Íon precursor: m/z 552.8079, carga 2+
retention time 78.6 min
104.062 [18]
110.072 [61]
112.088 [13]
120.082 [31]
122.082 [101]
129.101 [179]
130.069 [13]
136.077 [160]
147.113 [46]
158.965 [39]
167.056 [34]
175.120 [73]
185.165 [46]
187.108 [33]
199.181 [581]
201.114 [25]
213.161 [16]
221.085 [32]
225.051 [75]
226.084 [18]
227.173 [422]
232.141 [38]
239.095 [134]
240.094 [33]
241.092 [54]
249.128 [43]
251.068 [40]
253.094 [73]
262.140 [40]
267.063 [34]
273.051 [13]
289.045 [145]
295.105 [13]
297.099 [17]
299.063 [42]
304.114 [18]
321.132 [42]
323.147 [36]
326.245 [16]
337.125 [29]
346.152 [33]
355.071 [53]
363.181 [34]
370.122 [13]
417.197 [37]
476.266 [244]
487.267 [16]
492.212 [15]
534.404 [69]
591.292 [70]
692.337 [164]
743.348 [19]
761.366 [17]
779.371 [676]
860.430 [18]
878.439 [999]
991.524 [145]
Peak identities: [(175.120, "y1 +R"), (232.141, "y2 +G"), (363.181, "y3 +M"), (476.266, "y4 +L"), (591.292, "y5 +D"), (692.337, "y6 +T"), (779.371, "y7 +S"), (878.439, "y8 +V"), (991.524, "y9 +L"), (227.173, "b2 +IL"), (326.245, "b3 +V"), (346.152, "y3-NH3"), (761.366, "y7-H2O"), (860.430, "y8-H2O"), (199.181, "a2"), (185.165, "internal LV-CO"), (187.108, "internal VS"), (213.161, "internal LV"), (304.114, "internal STD"), (417.197, "internal STDL"), (112.088, "imm R-NH3")]
Sequence: ILVSTDLMGR (firm)
Formula: C47H85N13O15S
Precursor mass error: +0.3 ppm
Neutral mass: 1103.601 Da

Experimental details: Origin (species): Paramecium tetraurelia. Protein cleavage by trypsin. The data come from Q Exactive.